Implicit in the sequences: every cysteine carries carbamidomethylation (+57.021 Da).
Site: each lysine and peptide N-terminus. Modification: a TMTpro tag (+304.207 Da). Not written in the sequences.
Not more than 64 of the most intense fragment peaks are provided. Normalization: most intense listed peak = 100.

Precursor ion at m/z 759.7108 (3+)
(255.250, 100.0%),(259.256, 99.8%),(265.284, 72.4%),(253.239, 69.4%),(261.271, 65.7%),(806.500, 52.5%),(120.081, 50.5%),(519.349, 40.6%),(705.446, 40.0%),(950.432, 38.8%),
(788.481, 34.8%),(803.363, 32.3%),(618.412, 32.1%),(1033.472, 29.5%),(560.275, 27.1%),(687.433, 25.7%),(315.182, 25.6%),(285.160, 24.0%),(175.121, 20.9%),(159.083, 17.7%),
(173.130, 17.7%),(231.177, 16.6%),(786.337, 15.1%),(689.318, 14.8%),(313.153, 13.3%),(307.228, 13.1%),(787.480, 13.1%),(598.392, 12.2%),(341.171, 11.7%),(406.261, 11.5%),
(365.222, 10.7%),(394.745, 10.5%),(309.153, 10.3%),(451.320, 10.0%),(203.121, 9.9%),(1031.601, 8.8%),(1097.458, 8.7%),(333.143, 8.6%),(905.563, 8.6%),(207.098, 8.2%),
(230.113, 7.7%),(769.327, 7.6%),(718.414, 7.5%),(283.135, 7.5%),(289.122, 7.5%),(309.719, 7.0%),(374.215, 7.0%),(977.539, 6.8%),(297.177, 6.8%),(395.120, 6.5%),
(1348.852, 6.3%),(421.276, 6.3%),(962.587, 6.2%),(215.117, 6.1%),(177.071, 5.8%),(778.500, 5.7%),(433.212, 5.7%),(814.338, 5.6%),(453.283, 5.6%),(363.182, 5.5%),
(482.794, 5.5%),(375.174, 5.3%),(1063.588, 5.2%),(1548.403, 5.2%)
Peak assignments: [(175.12, "y1"), (374.22, "y3"), (560.28, "y5"), (689.32, "y6"), (803.36, "y7"), (950.43, "y8"), (1097.46, "y9"), (406.26, "b1"), (519.35, "b2"), (618.41, "b3"), (705.45, "b4"), (806.50, "b5"), (905.56, "b6"), (962.59, "b7"), (786.34, "y7-NH3"), (1033.47, "y9-CH4SO"), (687.43, "b4-H2O"), (788.48, "b5-H2O"), (1031.60, "b8-H2O"), (778.50, "a5"), (120.08, "Imm-F")]
Call: TLVSTVGSMM[Oxidation]FNEGEAQR, probability 0.80; TLVSTVGSM[Oxidation]MFNEGEAQR, probability 0.20
Too few site-determining ions to place the modification firmly.

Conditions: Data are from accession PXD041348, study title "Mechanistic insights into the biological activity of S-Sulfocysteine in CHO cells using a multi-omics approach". The biological material was derived from Cricetulus griseus. Sample details: run type: fraction series; strain: CHO-K1 GS; material: cells; extract: tryptic peptides, high pH reversed-phase fraction; fraction: fraction 3. Proteolytic enzyme: trypsin. The data come from timsTOF Pro.